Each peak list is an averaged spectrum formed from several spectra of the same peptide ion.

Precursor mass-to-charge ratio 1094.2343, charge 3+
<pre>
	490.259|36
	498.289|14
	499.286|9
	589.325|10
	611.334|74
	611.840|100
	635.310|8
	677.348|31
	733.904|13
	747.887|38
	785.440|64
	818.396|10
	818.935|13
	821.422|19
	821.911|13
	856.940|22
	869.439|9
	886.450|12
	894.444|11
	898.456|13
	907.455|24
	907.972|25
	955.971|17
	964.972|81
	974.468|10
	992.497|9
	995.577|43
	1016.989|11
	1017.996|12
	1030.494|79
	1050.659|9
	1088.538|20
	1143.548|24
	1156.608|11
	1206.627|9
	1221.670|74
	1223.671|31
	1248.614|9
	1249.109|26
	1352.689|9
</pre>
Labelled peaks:
y4	490.259
y5 +V	589.325
y7 +PV	785.440
y9 +PI	995.577
y9^2	498.289
y11 +PE	1221.670
y11^2	611.334
y12 +M	1352.689
y23^2	1206.627
b7	869.439
b14^2	747.887
b15^2 +F	821.422
b16^2 +A	856.940
b17^2 +T	907.455
b18^2 +D	964.972
b19^2 +M	1030.494
b21^2 +PE	1143.548
b23^2 +PI	1248.614
b17-H2O^2	898.456
b18-H2O^2	955.971
precursor-NH3^3	1088.538
y11^2 13C	611.840
b15^2 13C	821.911
b17^2 13C	907.972
Leading candidate: VLQEQDRPGSGTLLFATDMPEPIPVVDLSR, probability 90%
PTMs: none
Chemical formula: C144H234N38O47S
Bonds covered: 11 of 29
Order not shown by the fragments: V1-R7, P8-L14, P20-E21, P22-I23, P24-V25, D27-R30

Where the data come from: The sample under study is from Zea mays. Fragmentation by CID.